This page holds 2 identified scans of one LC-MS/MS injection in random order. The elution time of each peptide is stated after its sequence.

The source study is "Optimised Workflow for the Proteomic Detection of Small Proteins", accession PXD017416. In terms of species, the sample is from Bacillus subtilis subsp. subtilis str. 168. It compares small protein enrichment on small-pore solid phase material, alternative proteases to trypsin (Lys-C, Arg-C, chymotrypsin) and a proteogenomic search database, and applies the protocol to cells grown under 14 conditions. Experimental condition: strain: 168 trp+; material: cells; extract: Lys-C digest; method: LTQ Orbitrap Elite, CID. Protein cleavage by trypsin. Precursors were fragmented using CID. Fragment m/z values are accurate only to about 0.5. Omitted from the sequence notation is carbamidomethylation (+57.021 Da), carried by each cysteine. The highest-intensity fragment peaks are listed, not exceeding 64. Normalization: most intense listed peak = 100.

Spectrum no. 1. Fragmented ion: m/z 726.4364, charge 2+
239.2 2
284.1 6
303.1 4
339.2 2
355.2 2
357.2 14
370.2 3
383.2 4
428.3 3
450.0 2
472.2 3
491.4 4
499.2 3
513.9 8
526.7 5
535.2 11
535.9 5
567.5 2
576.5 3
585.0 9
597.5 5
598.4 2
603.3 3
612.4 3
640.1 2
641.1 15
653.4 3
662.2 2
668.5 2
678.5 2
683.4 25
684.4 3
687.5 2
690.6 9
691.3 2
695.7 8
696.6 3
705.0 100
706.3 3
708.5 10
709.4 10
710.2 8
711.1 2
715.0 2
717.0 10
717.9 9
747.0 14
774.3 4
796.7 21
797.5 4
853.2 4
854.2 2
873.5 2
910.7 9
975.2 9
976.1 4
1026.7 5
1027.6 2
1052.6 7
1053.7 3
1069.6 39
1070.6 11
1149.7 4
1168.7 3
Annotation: 284.1 b3, 303.1 y2, 355.2 a4, 383.2 b4, 472.2 y4-NH3, 535.2 y9++, 585.0 y10++, 603.3 y5, 678.5 b7, 1052.6 y9-NH3, 1053.7 y9-NH3 M+1, 1069.6 y9, 1070.6 y9 M+1, 1149.7 b11, 1168.7 y10
Sequence: GLLVPVVK(+43.01)NADRK
How sure: 85%
Other candidates: something else 15%
Elution time: 64.6 minutes

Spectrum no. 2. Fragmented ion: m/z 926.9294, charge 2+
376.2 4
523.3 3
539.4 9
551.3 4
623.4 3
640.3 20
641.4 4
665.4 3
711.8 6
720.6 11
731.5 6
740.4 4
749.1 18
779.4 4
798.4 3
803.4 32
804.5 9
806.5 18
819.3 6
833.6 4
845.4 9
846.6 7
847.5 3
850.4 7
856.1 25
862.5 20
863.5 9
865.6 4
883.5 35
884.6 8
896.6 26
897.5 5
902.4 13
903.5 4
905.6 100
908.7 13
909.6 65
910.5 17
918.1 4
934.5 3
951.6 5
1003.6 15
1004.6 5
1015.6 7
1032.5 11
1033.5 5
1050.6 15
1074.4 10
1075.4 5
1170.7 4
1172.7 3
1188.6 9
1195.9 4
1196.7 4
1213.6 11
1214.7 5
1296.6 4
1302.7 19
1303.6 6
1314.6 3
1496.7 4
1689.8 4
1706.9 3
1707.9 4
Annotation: 376.2 y3, 523.3 a5, 539.4 y4, 551.3 b5, 623.4 y5-NH3, 640.3 y5, 641.4 y5 M+1, 665.4 b6, 720.6 y12++, 749.1 y13++, 779.4 b7, 803.4 y6, 804.5 y6 M+1, 806.5 y14++, 833.6 b8-NH3, 850.4 b8, 856.1 y15++, 902.4 y7, 903.5 y7 M+1, 918.1 p-H2O++, 934.5 b9-NH3, 951.6 b9, 1003.6 y8, 1004.6 y8 M+1, 1032.5 b10-H2O, 1050.6 b10, 1074.4 y9, 1075.4 y9 M+1, 1170.7 y10-H2O, 1188.6 y10, 1213.6 b11, 1214.7 b11 M+1, 1296.6 b12-H2O, 1302.7 y11, 1303.6 y11 M+1, 1314.6 b12, 1496.7 y13, 1689.8 b15-NH3, 1706.9 b15, 1707.9 b15 M+1
Sequence: (+43.01)-VVDGHNNATVYTYNDK
How sure: 85%
Other candidates: something else 15%
Elution time: 62.5 minutes